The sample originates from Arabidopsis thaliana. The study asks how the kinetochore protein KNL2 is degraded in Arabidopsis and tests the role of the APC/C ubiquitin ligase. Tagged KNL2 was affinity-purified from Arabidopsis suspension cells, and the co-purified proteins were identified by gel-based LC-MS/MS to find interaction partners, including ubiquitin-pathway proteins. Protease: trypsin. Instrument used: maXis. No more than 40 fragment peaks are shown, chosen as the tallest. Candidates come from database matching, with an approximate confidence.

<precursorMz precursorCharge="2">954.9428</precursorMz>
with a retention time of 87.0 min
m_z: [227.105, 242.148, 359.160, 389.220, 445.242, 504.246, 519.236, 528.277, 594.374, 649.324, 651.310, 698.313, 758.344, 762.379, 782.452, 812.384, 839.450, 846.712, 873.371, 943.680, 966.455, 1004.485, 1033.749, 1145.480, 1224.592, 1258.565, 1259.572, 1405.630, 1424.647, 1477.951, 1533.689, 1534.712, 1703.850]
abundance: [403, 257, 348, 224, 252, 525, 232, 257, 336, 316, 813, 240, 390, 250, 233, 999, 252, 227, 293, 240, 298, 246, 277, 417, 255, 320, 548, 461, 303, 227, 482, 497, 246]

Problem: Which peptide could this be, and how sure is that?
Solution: DFIQFLDSMYMEEIK (very high)

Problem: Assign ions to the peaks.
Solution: y6 at 812.384; b5 at 651.310; b4 at 504.246; y12 at 1533.689; y11 at 1405.630; y9 at 1145.480; y12-H2O++ at 758.344; y10 at 1258.565; y5 at 649.324; b8 at 966.455; int(IQ) at 242.148; int(FIQ) at 389.220

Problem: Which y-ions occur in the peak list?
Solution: y5, y6, y9, y10, y11 and y12.

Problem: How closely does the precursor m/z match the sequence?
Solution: Since the calculated m/z is 954.9415, the error works out to +1.3 ppm.

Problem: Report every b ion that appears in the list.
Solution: b4, b5 and b8.

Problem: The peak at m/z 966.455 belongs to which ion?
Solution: The ion b8 gives the peak at m/z 966.455; it corresponds to the first 8 residues (DFIQFLDS), charge 1+.